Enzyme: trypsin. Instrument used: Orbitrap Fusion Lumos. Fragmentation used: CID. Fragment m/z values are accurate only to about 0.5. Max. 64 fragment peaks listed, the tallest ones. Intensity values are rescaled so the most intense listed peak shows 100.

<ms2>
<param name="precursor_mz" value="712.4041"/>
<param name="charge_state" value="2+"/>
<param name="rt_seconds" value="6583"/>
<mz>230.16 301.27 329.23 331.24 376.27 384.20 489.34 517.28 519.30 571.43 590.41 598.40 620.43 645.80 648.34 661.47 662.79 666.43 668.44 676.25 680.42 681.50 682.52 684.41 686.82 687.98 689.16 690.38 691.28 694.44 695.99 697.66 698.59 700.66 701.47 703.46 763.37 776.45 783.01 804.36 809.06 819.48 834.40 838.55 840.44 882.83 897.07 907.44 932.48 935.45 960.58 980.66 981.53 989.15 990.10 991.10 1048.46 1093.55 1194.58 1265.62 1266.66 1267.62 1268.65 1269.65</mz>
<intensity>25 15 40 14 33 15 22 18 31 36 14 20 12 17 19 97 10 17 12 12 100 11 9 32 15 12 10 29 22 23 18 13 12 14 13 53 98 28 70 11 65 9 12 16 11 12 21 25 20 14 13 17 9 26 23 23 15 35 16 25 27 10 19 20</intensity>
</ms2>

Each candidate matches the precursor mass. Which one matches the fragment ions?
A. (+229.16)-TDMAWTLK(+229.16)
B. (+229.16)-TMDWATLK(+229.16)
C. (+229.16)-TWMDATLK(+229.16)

C

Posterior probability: 99%
Fragment annotation:
376.27	y1 +K(+229.16)
489.34	y2 +L
590.41	y3 +T
661.47	y4 +A
776.45	y5 +D
907.44	y6 +M
1093.55	y7 +W
331.24	b1 +(+229.16)-T
517.28	b2 +W
648.34	b3 +M
763.37	b4 +D
834.40	b5 +A
935.45	b6 +T
1048.46	b7 +L
703.46	prec-H2O++